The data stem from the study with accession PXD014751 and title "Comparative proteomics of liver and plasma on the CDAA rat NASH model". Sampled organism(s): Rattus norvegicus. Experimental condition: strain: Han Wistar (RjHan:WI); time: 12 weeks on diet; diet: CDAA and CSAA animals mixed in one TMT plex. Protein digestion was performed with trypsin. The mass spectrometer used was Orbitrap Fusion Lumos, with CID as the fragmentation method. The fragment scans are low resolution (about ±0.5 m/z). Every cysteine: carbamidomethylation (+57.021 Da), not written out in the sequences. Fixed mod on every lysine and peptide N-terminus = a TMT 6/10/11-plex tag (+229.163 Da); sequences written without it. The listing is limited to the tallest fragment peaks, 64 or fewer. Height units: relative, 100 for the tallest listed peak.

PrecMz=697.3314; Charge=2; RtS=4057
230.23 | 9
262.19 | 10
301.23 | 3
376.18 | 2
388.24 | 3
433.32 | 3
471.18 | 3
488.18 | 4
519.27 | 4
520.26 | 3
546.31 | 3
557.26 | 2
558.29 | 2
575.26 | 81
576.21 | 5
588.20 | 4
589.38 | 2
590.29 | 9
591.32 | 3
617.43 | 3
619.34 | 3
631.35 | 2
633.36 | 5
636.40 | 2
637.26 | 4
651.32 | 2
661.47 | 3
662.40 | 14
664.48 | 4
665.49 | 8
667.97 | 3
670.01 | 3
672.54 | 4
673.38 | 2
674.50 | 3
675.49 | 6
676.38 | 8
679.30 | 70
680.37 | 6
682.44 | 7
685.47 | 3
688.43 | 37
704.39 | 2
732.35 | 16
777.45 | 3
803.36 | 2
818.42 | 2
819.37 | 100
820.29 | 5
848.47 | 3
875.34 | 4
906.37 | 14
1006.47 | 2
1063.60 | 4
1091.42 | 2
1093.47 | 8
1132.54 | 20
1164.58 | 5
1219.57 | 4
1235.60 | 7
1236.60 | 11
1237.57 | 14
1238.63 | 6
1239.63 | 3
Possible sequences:
- ASMGQDSPESR, 99%
Elemental formula: C52[13C]4H93N16[15N]O22S; Calculated mass: 1392.6506 Da; Mass error: -1.7 ppm; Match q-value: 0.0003; Taxon: Rattus norvegicus
Annotated peaks:
262.19	y2
301.23	b1
388.24	b2
471.18	y4-NH3
488.18	y4
519.27	b3
557.26	y5-H2O
575.26	y5
676.38	a5
688.43	prec-H2O++
704.39	b5
818.42	y7
819.37	b6
820.29	b6 13C
875.34	y8
906.37	b7
1006.47	y9
1093.47	y10
1132.54	b9
1219.57	b10